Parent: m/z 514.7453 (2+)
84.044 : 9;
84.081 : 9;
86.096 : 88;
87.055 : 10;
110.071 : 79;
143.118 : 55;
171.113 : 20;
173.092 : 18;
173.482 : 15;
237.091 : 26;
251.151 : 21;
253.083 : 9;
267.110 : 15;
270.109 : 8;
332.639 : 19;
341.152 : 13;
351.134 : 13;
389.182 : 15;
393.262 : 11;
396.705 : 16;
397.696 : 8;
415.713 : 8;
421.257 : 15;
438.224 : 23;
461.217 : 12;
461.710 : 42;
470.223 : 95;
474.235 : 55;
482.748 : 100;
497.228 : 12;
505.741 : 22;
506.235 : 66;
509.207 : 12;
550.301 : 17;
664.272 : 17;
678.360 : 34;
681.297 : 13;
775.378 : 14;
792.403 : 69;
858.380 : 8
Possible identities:
- GLLHEQNM[Oxidation]A (99%)
Elemental formula: C42H69N13O15S | Calculated monoisotopic mass: 1027.4757 Da | Error: +0.4 ppm | Backbone bonds with an ion: 6 of 8 | Observed mass: 1027.476 Da | Stretches of unproven order: G1-L2, L3-H4
Explained peaks:
m/z 84.04: immonium E-H2O
m/z 86.10: immonium L/I
m/z 87.06: immonium N
m/z 110.07: immonium H
m/z 143.12: a2
m/z 171.11: b2
m/z 173.09: y2-CH4SO
m/z 237.09: y2
m/z 251.15: int. LH
m/z 267.11: int. HE
m/z 351.13: y3
m/z 393.26: a4
m/z 396.71: b7^2
m/z 421.26: b4
m/z 461.22: b8-H2O^2
m/z 461.71: b8-NH3^2
m/z 470.22: b8^2
m/z 482.75: precursor-CH4SO^2
m/z 505.74: precursor-H2O^2
m/z 506.24: precursor-NH3^2
m/z 550.30: b5
m/z 678.36: b6
m/z 681.30: y6-CH4SO
m/z 775.38: b7-NH3
m/z 792.40: b7
m/z 858.38: y7

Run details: This one is from Homo sapiens. Recorded for this sample: run type: fraction series; strain: SK-N-MC expressing HLA-A*02:01; material: cells; health: Ewing sarcoma; treatment: interferon gamma; dose: 100 IU/mL; time: 24 h; extract: HLA class I peptides (bb7.2 immunoprecipitation); fraction: 5. There was no protease digestion in this experiment. Which instrument and fragmentation? Orbitrap Fusion and HCD.